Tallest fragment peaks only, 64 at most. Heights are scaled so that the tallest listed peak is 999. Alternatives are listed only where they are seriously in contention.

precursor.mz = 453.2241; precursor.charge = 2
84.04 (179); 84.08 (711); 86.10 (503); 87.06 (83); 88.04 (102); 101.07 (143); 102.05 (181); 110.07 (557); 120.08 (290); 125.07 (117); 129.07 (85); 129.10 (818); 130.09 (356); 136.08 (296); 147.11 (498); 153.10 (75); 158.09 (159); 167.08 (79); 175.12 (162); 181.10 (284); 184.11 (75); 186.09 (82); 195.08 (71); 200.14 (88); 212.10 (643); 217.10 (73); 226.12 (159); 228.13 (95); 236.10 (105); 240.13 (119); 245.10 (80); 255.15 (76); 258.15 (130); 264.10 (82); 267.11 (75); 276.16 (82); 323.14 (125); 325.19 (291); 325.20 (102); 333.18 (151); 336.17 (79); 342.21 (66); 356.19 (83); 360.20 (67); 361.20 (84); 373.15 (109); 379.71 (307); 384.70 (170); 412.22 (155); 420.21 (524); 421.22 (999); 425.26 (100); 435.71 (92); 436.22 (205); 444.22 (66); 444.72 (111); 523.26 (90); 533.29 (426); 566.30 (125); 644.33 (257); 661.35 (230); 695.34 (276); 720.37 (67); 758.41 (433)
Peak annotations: y1 +K 147.11, y2 +E 276.16, y3 +G 333.18, y4 +S 420.21, y5 +I 533.29, y6 +Q 661.35, y7 +P 758.41, y7²⁺ 379.71, b2 +M(ox)P 245.10, b3 +Q 373.15, y1-H2O 129.10, y1-NH3 130.09, y2-H2O 258.15, y6-NH3 644.33, b2-CH4SO 181.10, b6-CH4SO 566.30, b7-CH4SO 695.34, a2 217.10, parent-CH4SO²⁺ 421.22, parent-H2O²⁺ 444.22, immonium E-H2O 84.04, immonium K-NH3 84.08, immonium L/I 86.10, immonium Q 101.07, immonium E 102.05
Candidate: M(ox)PQISGEK (0.99)
PTMs: oxidation on M1; Molecular formula: C37H64N10O14S; Monoisotopic mass: 904.4324 Da; Error: +1.4 ppm; Matched intensity: 59%; Measured neutral mass: 904.434 Da

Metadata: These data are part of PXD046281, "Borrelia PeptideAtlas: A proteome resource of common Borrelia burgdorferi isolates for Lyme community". organism=Borreliella burgdorferi. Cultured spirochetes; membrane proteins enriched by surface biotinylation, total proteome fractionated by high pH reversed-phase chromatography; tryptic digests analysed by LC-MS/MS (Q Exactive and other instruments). Conditions of this sample: run type: fraction series; strain: B31-5A4; extract: total proteome, high pH reversed-phase fractionation; fraction: fraction 9.